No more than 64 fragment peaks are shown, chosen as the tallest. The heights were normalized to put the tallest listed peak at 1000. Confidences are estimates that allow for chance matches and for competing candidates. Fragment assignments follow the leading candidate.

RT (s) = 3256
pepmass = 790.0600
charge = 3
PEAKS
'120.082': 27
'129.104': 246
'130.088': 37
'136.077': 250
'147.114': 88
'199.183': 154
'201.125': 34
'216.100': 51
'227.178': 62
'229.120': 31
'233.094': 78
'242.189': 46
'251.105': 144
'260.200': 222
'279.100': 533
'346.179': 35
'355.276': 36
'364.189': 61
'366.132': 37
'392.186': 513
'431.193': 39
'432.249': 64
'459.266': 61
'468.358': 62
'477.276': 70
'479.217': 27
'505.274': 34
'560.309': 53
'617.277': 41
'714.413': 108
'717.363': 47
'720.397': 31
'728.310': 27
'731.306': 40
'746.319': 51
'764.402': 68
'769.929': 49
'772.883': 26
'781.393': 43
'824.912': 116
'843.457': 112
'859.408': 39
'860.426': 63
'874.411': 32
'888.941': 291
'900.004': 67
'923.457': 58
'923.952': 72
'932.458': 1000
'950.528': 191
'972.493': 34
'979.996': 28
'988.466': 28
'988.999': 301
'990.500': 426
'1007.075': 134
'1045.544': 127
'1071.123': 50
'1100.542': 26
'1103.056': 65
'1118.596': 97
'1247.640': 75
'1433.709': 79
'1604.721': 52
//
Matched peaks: 147.11 is y1; 260.20 is y2; 432.25 is y4; 560.31 is y5; 764.40 is y7; 990.50 is y9; 1118.60 is y10; 1247.64 is y11; 1433.71 is y12; 717.36 is y12++; 781.39 is y13++; 824.91 is y14++; 860.43 is y15++; 888.94 is y16++; 932.46 is y17++; 989.00 is y18++; 1045.54 is y19++; 1103.06 is y20++; 279.10 is b2; 392.19 is b3; 505.27 is b4; 129.10 is y1-H2O; 130.09 is y1-NH3; 242.19 is y2-H2O; 972.49 is y9-H2O; 772.88 is y13-NH3++; 923.46 is y17-H2O++; 980.00 is y18-H2O++; 988.47 is b18-H2O++; 251.11 is a2; 364.19 is a3; 477.28 is a4; 199.18 is internal LI-CO; 201.13 is internal IS; 216.10 is internal SQ; 227.18 is internal LI; 229.12 is internal DL; 431.19 is internal PEGF; 120.08 is imm. F; 136.08 is imm. Y; 923.95 is y17-H2O++ isotope
Putative peptide: YDLISGASQWEKPEGFQGDLK
Estimated confidence: 99%
PTMs: none | Elemental formula: C107H158N26O35 | Calculated mass: 2367.1383 Da | Intensity explained: 81% | Taxon: Homo sapiens

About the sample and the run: The biological source of the sample is Homo sapiens. Fragment ions were generated by HCD.